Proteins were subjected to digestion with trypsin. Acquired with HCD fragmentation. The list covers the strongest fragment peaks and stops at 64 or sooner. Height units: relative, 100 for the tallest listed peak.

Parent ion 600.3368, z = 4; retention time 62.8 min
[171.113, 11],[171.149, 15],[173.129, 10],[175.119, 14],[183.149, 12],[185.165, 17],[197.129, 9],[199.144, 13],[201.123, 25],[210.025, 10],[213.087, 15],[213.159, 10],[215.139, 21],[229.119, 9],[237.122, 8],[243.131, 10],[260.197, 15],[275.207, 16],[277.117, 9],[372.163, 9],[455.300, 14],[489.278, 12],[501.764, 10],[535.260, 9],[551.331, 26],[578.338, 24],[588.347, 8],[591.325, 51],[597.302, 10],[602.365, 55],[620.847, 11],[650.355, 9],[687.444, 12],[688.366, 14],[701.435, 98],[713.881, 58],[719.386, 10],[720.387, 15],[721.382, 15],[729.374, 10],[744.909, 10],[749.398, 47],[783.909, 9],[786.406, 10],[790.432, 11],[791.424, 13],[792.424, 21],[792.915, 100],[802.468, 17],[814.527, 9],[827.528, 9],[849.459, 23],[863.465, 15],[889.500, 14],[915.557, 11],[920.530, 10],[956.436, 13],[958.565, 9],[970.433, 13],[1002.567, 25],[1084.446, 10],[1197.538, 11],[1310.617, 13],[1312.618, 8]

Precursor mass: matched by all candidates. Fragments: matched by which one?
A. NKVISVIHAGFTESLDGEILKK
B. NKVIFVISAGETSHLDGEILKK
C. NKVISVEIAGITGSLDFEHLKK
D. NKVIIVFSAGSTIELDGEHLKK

Selected: B, NKVIFVISAGETSHLDGEILKK. b and y ions with a match: 6 for A, 13 for B, 2 for C and 7 for D.

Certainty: very strong
Explained peaks: int(IS-CO) 173.129, int(VI-CO) 185.165, int(IS) 201.123, int(VI) 213.159, int(LD) 229.119, y2+ 275.207, b4+ 455.300, b5+ 602.365, y11++ 620.847, y6+ 687.444, b6+ 701.435, y13++ 713.881, y14++ 749.398, y15-H2O++ 783.909, b15-NH3++ 790.432, y15++ 792.915, y7+ 802.468, b7+ 814.527, y16++ 849.459, y8+ 915.557